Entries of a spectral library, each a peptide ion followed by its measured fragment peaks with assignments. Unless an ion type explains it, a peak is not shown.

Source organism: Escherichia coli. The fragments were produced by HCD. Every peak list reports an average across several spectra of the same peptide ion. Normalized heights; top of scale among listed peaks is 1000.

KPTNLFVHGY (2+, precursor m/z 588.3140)
84.081 [965] imm. K-17
86.097 [349] imm. L/I
87.056 [27] imm. N
101.108 [56] a1
110.072 [1000] imm. H
120.081 [119] imm. F
136.076 [139] imm. Y
182.081 [35] y1
208.144 [15] b2-18
209.128 [61] b2-17
226.155 [148] b2
239.102 [49] y2
313.150 [39] internal PTN
376.161 [357] y3
384.202 [19] internal FVH
426.234 [44] internal PTNL
475.229 [59] y4
554.328 [28] b5
573.302 [43] internal PTNLF
622.297 [35] y5
672.370 [50] internal PTNLFV
684.375 [19] b6-17
701.396 [51] b6
772.469 [28] a7
782.452 [15] b7-18
783.441 [35] b7-17
800.465 [209] b7
849.423 [36] y7
950.470 [37] y8
1047.523 [68] y9
Confidence: almost certain, 99%

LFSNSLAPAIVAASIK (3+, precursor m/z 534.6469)
120.081 [1000] imm. F
129.102 [238] y1-18
130.086 [143] y1-17
143.118 [100] internal VA-28
147.113 [289] y1
171.113 [119] internal VA
185.165 [143] internal IV-28
213.160 [84] internal IV
230.114 [87] internal AAS
233.165 [315] a2
235.107 [464] internal FS
240.134 [63] internal APA
242.150 [41] internal VAA
260.197 [129] y2
261.160 [112] b2
271.104 [139] internal SNS-18
289.114 [122] internal SNS
315.166 [33] internal NSL
329.181 [59] internal VAAS
347.228 [164] y3
381.250 [83] internal PAIV
418.266 [194] y4
435.276 [307] y9^2
489.303 [527] y5
531.255 [114] b5-18
549.264 [190] b5
588.372 [658] y6
701.457 [472] y7
715.376 [57] b7-18
716.363 [97] b7-17
733.389 [76] b7
772.492 [348] y8
869.545 [531] y9
940.582 [82] y10
Confidence: almost certain, 99%

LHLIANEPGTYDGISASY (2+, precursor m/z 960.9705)
136.076 [412] imm. Y
143.118 [71] internal GI-28
155.081 [29] internal PG
171.113 [29] internal GI
182.081 [491] y1
183.113 [37] internal IS-18
186.087 [46] internal AN
201.123 [29] internal IS
223.155 [52] a2
228.097 [32] internal SAS-18
238.118 [67] internal PGT-18
240.134 [96] internal GIS-18
244.092 [45] internal NE
246.108 [256] internal SAS
251.102 [218] y2-18
251.150 [567] b2
256.129 [78] internal PGT
258.144 [82] internal GIS
269.113 [1000] y2
279.097 [77] internal YD
286.139 [31] internal DGI
315.129 [60] internal ANE
322.139 [57] y3-18
336.118 [117] internal YDG
340.150 [68] y3
346.223 [27] b3-18
364.234 [779] b3
409.171 [144] y4-18
419.192 [35] internal PGTY
427.182 [104] y4
428.215 [31] internal IANE
435.271 [65] internal HLIA
449.323 [61] a4
477.318 [268] b4
520.360 [33] a5
534.219 [301] internal PGTYD
548.355 [252] b5
591.240 [121] internal PGTYDG
662.398 [222] b6
691.340 [38] b13^2
763.445 [102] a7
774.415 [84] b7-17
791.440 [961] b7
945.513 [58] b9
1028.552 [98] b10-18
1046.561 [150] b10
1112.489 [36] y11-18
1130.499 [154] y11
1191.610 [46] b11-18
1209.624 [103] b11
1324.649 [89] b12
1364.652 [39] b13-17
1381.674 [324] b13
1466.757 [49] a14
1494.757 [171] b14
Confidence: almost certain, 99%

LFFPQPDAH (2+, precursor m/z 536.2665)
101.071 [76] imm. Q
110.071 [418] imm. H
120.081 [1000] imm. F
156.077 [462] y1
209.106 [51] y2-18
227.115 [309] y2
233.165 [728] a2
261.160 [275] b2
284.125 [109] internal PDA
332.656 [110] y6^2
342.141 [87] y3
373.185 [36] internal FPQ
421.182 [81] y4-18
438.200 [38] internal PQPD
439.194 [771] y4
509.238 [53] internal PQPDA
549.240 [90] y5-18
550.226 [134] y5-17
664.305 [108] y6
811.374 [30] y7
Confidence: almost certain, 99%

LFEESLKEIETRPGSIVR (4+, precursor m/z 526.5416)
158.092 [66] y1-17
175.119 [476] y1
213.087 [73] internal ET-18
231.096 [157] internal ET
233.165 [1000] a2
241.081 [85] internal EE-18
242.186 [55] internal LK
249.123 [450] internal FE-28
259.092 [99] internal EE
261.159 [287] b2
277.118 [295] internal FE
328.113 [126] internal EES-18
346.124 [76] internal EES
406.161 [63] internal FEE
443.267 [786] y8^2
462.267 [112] y12^3
507.788 [230] y9^2
528.973 [227] y14^3
564.330 [514] y10^2
571.987 [264] y15^3
615.002 [660] y16^3
619.846 [113] y11-18^2
628.377 [329] y6
628.851 [961] y11^2
664.024 [878] y17^3
684.387 [66] y12-17^2
692.898 [968] y12^2
749.441 [325] y13^2
792.956 [698] y14^2
848.472 [102] y15-18^2
857.477 [558] y15^2
921.999 [127] y16^2
Confidence: almost certain, 99%